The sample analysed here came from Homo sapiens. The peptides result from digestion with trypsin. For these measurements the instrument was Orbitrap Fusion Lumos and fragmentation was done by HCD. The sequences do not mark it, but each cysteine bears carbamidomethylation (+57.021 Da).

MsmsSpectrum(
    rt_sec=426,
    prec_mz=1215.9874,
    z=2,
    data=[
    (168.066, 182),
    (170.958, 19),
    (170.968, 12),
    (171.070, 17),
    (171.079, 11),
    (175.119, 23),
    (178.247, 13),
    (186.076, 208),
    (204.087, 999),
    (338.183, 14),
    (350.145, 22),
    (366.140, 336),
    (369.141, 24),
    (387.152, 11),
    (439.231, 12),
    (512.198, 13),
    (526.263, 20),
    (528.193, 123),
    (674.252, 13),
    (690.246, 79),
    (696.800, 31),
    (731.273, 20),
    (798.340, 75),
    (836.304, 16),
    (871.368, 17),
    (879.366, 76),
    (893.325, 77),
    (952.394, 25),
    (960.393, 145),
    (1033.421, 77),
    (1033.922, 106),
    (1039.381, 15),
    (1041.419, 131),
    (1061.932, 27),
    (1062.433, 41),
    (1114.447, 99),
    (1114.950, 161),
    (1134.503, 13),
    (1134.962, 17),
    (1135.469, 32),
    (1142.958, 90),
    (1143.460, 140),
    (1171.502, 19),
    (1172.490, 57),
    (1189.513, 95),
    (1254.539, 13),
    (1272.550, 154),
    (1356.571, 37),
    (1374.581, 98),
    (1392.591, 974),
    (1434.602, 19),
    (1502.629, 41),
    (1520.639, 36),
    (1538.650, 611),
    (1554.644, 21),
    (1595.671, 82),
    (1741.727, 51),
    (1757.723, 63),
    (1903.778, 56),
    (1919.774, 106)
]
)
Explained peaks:
175.119  y1 +R
338.183  y2 +Y
439.231  y3 +T
526.263  y4 +S
387.152  b3 +EEQ
369.141  b3-18
168.066  oxonium HexNAc-2H2O
186.076  oxonium HexNAc-H2O
204.087  oxonium HexNAc
366.140  oxonium HexHexNAc
512.198  oxonium HexHexNAcFuc
528.193  oxonium Hex2HexNAc
696.800  Y1^2
798.340  Y2^2
871.368  Y2+Fuc^2
879.366  Y3^2
960.393  Y4^2
1041.419  Y5^2
1189.513  Y0
1392.591  Y1
1538.650  Y1+Fuc
1595.671  Y2
1741.727  Y2+Fuc
1757.723  Y3
1919.774  Y4
Call: EEQYN(+1241.45)STYR
Conf.: very likely
Modifications: an N-glycan of composition HexNAc3Hex3Fuc1 on N5
Elemental formula: C98H151N17O54
Precursor error: +0.4 ppm
Share of listed intensity explained: 72%
Cleavages seen: 5 of 8
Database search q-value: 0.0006
Observed mass: 2429.960 Da